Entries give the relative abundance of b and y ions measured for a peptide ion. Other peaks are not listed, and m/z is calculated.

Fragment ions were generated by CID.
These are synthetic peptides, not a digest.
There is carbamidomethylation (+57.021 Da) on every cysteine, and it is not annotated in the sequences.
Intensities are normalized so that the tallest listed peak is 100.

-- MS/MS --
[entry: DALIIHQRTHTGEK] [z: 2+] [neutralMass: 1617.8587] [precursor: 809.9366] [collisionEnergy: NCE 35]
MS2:
791.441 | 100 = b7 / 1093.550 | 39 = y9 / 736.884 | 38 = b13++ / 663.382 | 28 = b6 / 956.491 | 25 = y8 / 1185.649 | 23 = b10 / 1206.634 | 21 = y10 / 947.542 | 21 = b8 / 593.328 | 18 = b10++ / 413.239 | 17 = b4 /
672.331 | 15 = y6 / 672.363 | 15 = b12++ / 526.324 | 13 = b5 / 300.155 | 13 = b3 / 571.283 | 11 = y5 / 547.279 | 11 = y9++ / 603.821 | 10 = y10++ / 828.432 | 10 = y7 / 1048.590 | 9 = b9 / 434.225 | 7 = y4 /
716.905 | 7 = y12++ / 660.363 | 7 = y11++ / 643.852 | 5 = b11++ / 1319.718 | 5 = y11 / 474.275 | 4 = b8++ / 333.177 | 2 = y3 / 396.224 | 2 = b7++ / 524.799 | 2 = b9++ / 1343.718 | 2 = b12 / 1432.802 | 1 = y12 /
1472.760 | 1 = b13 / 1286.696 | 1 = b11

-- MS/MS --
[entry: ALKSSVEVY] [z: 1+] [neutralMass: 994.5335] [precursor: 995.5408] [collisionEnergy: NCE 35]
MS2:
814.467 | 100 = b8 / 715.398 | 22 = b7 / 586.356 | 21 = b6 / 811.420 | 9 = y7 / 487.287 | 2 = b5 / 683.325 | 2 = y6 / 400.255 | 2 = b4 / 509.261 | 1 = y4 / 313.223 | 1 = b3 / 924.504 | 1 = y8 /
410.192 | 1 = y3 / 596.293 | 1 = y5

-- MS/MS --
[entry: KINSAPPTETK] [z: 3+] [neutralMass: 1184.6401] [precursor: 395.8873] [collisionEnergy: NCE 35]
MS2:
336.682 | 100 = y6++ / 514.298 | 75 = b5 / 257.653 | 73 = b5++ / 672.356 | 48 = y6 / 443.261 | 30 = b4 / 575.304 | 23 = y5 / 306.179 | 8 = b6++ / 478.251 | 2 = y4 / 469.751 | 1 = b9++ / 520.275 | 1 = b10++ /
611.351 | 1 = b6 / 356.229 | 1 = b3 / 377.203 | 1 = y3 / 372.200 | 1 = y7++ / 288.155 | 1 = y5++ / 354.706 | 1 = b7++ / 529.280 | 1 = y10++ / 415.716 | 1 = y8++ / 472.738 | 1 = y9++ / 242.186 | 1 = b2 /
405.229 | 1 = b8++ / 147.113 | 1 = y1 / 239.629 | 1 = y4++ / 178.618 | 1 = b3++ / 189.105 | 1 = y3++ / 743.393 | 1 = y7

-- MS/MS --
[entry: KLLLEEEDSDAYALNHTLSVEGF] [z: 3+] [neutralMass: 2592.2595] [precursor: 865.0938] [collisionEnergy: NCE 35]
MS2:
1121.566 | 100 = b20++ / 1028.515 | 51 = b18++ / 1186.087 | 36 = b21++ / 795.898 | 19 = b14++ / 1214.598 | 18 = b22++ / 852.920 | 16 = b15++ / 1063.464 | 10 = y19++ / 538.251 | 9 = y5 / 971.973 | 9 = b17++ / 352.150 | 8 = y3 /
768.870 | 8 = y14++ / 739.357 | 6 = b13++ / 752.383 | 6 = y7 / 1233.090 | 5 = y22++ / 711.357 | 4 = y13++ / 622.306 | 4 = b11++ / 1116.568 | 4 = y10 / 812.386 | 4 = y15++ / 703.838 | 4 = b12++ / 970.509 | 4 = b8 /
1176.547 | 3 = y21++ / 934.421 | 3 = y17++ / 597.397 | 3 = b5 / 502.246 | 3 = y9++ / 451.219 | 3 = y4 / 921.449 | 3 = b16++ / 1120.005 | 2 = y20++ / 355.270 | 2 = b3 / 1172.568 | 2 = b10 / 651.335 | 2 = y6 /
468.354 | 2 = b4 / 1057.541 | 2 = b9 / 445.224 | 2 = y8++ / 889.441 | 2 = y8 / 1187.605 | 2 = y11 / 529.274 | 1 = b9++ / 1003.484 | 1 = y9 / 428.245 | 1 = b7++ / 558.788 | 1 = y10++ / 1590.790 | 1 = b14 /
1350.669 | 1 = y12 / 594.306 | 1 = y11++ / 1243.605 | 1 = b11 / 1421.706 | 1 = y13 / 1406.669 | 1 = b12 / 1477.706 | 1 = b13 / 299.202 | 1 = b5++ / 1738.792 | 1 = y16 / 1841.892 | 1 = b16

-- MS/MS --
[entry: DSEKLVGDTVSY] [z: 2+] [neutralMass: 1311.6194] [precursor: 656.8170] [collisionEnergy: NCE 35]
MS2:
672.356 | 100 = b6 / 641.278 | 77 = y6 / 1044.521 | 68 = b10 / 269.113 | 51 = y2 / 566.280 | 38 = b11++ / 1131.553 | 35 = b11 / 844.405 | 32 = b8 / 740.346 | 21 = y7 / 573.288 | 17 = b5 / 460.204 | 16 = b4 /
469.229 | 16 = y4 / 729.378 | 14 = b7 / 555.787 | 13 = y10++ / 945.452 | 11 = b9 / 584.256 | 8 = y5 / 522.764 | 7 = b10++ / 368.182 | 5 = y3 / 853.430 | 4 = y8 / 981.525 | 3 = y9 / 473.230 | 3 = b9++ /
1110.568 | 2 = y10 / 599.304 | 1 = y11++ / 332.109 | 1 = b3 / 203.066 | 1 = b2 / 491.266 | 1 = y9++ / 365.193 | 1 = b7++ / 422.706 | 1 = b8++ / 1197.600 | 1 = y11

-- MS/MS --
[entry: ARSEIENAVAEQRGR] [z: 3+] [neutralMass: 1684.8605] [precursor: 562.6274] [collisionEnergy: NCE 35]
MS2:
729.868 | 100 = y13++ / 500.768 | 39 = y9++ / 686.347 | 38 = b6 / 686.352 | 38 = y12++ / 621.831 | 26 = y11++ / 871.427 | 23 = b8 / 258.654 | 22 = y4++ / 444.220 | 15 = b4 / 756.382 | 14 = b14++ / 800.390 | 14 = b7 /
436.217 | 13 = b8++ / 727.871 | 12 = b13++ / 1170.575 | 11 = b11 / 557.304 | 11 = b5 / 716.380 | 11 = y6 / 516.300 | 7 = y4 / 443.746 | 6 = y8++ / 232.140 | 5 = y2 / 408.228 | 5 = y7++ / 970.495 | 5 = b9 /
645.343 | 5 = y5 / 228.146 | 5 = b2 / 175.119 | 5 = y1 / 388.242 | 4 = y3 / 400.698 | 4 = b7++ / 521.270 | 4 = b10++ / 358.694 | 4 = y6++ / 815.448 | 3 = y7 / 315.178 | 3 = b3 / 323.175 | 2 = y5++ /
649.820 | 2 = b12++ / 343.677 | 2 = b6++ / 1041.532 | 2 = b10 / 1298.634 | 1 = b12 / 565.289 | 1 = y10++ / 886.485 | 1 = y8 / 279.156 | 1 = b5++ / 1000.528 | 1 = y9 / 1129.571 | 1 = y10 / 158.092 | 1 = b3++

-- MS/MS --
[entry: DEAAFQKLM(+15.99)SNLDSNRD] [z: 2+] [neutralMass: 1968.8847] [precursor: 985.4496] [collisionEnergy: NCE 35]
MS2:
927.936 | 100 = y16++ / 491.221 | 58 = y4 / 863.415 | 50 = y15++ / 1180.526 | 49 = y10 / 918.931 | 43 = b16++ / 1067.442 | 43 = y9 / 920.407 | 42 = y8 / 1479.678 | 36 = b13 / 1308.621 | 31 = y11 / 903.457 | 29 = b8 /
606.248 | 22 = y5 / 792.378 | 19 = y13++ / 719.332 | 18 = y6 / 833.375 | 18 = y7 / 827.896 | 15 = y14++ / 1436.680 | 11 = y12 / 1050.492 | 11 = b9 / 662.278 | 10 = b6 / 387.151 | 10 = b4 / 534.219 | 8 = b5 /
534.225 | 8 = y9++ / 1364.651 | 8 = b12 / 316.114 | 6 = b3 / 783.859 | 6 = b14++ / 790.373 | 5 = b7 / 1583.748 | 5 = y13 / 1137.525 | 4 = b10 / 1251.567 | 4 = b11 / 404.189 | 4 = y3 / 654.814 | 3 = y11++ /
1680.753 | 2 = b15 / 626.287 | 2 = b11++ / 1566.710 | 2 = b14 / 569.266 | 1 = b10++ / 840.880 | 1 = b15++ / 1654.785 | 1 = y14 / 290.146 | 1 = y2 / 740.343 | 1 = b13++ / 1725.823 | 1 = y15

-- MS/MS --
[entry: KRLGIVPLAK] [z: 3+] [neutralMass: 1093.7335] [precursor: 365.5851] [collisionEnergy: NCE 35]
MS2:
428.287 | 100 = y4 / 214.647 | 41 = y4++ / 320.723 | 33 = y6++ / 334.234 | 21 = b6++ / 483.827 | 11 = y9++ / 474.821 | 8 = b9++ / 527.355 | 7 = y5 / 264.181 | 7 = y5++ / 218.150 | 6 = y2 / 331.234 | 6 = y3 /
439.303 | 5 = b8++ / 667.461 | 4 = b6 / 284.700 | 3 = b5++ / 285.203 | 3 = b2 / 147.113 | 3 = y1 / 568.393 | 2 = b5 / 382.761 | 2 = b7++ / 455.309 | 1 = b4 / 405.776 | 1 = y8++ / 640.439 | 1 = y6 /
143.105 | 1 = b2++ / 398.287 | 1 = b3 / 228.158 | 1 = b4++ / 697.461 | 1 = y7 / 199.647 | 1 = b3++ / 349.234 | 1 = y7++ / 810.545 | 1 = y8 / 166.121 | 1 = y3++ / 764.514 | 1 = b7 / 877.598 | 1 = b8

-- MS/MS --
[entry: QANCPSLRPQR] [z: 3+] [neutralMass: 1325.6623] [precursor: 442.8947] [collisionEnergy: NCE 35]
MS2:
427.254 | 100 = y7++ / 507.269 | 14 = y8++ / 314.146 | 12 = b3 / 564.291 | 12 = y9++ / 658.261 | 6 = b6 / 400.230 | 5 = y3 / 378.727 | 3 = y6++ / 200.103 | 3 = b2 / 335.211 | 3 = y5++ / 278.669 | 2 = y4++ /
599.809 | 1 = y10++ / 175.119 | 1 = y1 / 571.229 | 1 = b5 / 576.783 | 1 = b10++ / 771.345 | 1 = b7 / 756.448 | 1 = y6 / 464.227 | 1 = b8++ / 152.092 | 1 = y2++ / 303.178 | 1 = y2 / 669.415 | 1 = y5

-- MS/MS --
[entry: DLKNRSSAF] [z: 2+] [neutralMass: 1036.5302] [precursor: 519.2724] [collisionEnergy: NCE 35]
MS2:
461.759 | 100 = y8++ / 405.217 | 43 = y7++ / 681.331 | 28 = y6 / 436.733 | 12 = b8++ / 809.426 | 8 = y7 / 567.289 | 4 = y5 / 627.357 | 4 = b5 / 166.086 | 3 = y1 / 229.118 | 3 = b2 / 872.458 | 3 = b8 /
401.214 | 3 = b7++ / 237.123 | 2 = y2 / 471.256 | 2 = b4 / 314.182 | 2 = b5++ / 714.389 | 1 = b6 / 801.421 | 1 = b7 / 357.213 | 1 = b3 / 411.187 | 1 = y4 / 324.155 | 1 = y3 / 236.132 | 1 = b4++ /
341.169 | 1 = y6++ / 922.510 | 1 = y8

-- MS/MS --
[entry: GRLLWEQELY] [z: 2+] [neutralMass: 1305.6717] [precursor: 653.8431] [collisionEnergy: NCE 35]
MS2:
563.306 | 100 = b9++ / 1125.605 | 17 = b9 / 506.764 | 16 = b8++ / 626.377 | 15 = b5 / 1012.521 | 14 = b8 / 440.298 | 9 = b4 / 755.420 | 8 = b6 / 625.332 | 7 = y9++ / 883.478 | 6 = b7 / 295.165 | 5 = y2 /
867.388 | 5 = y6 / 552.266 | 5 = y4 / 681.309 | 4 = y5 / 327.214 | 2 = b3 / 424.208 | 1 = y3 / 1093.556 | 1 = y8 / 214.130 | 1 = b2 / 980.472 | 1 = y7 / 442.243 | 1 = b7++ / 378.214 | 1 = b6++

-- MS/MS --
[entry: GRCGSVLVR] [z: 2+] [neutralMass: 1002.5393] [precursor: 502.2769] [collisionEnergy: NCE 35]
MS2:
829.435 | 100 = b8 / 790.424 | 85 = y7 / 730.366 | 81 = b7 / 175.119 | 68 = y1 / 630.393 | 67 = y6 / 387.271 | 39 = y3 / 617.282 | 37 = b6 / 486.340 | 26 = y4 / 214.130 | 20 = b2 / 573.372 | 19 = y5 /
395.716 | 18 = y7++ / 274.187 | 15 = y2 / 473.766 | 12 = y8++ / 365.687 | 10 = b7++ / 518.214 | 9 = b5 / 374.160 | 8 = b3 / 431.182 | 7 = b4 / 415.221 | 5 = b8++ / 287.190 | 4 = y5++ / 309.145 | 3 = b6++ /
216.095 | 2 = b4++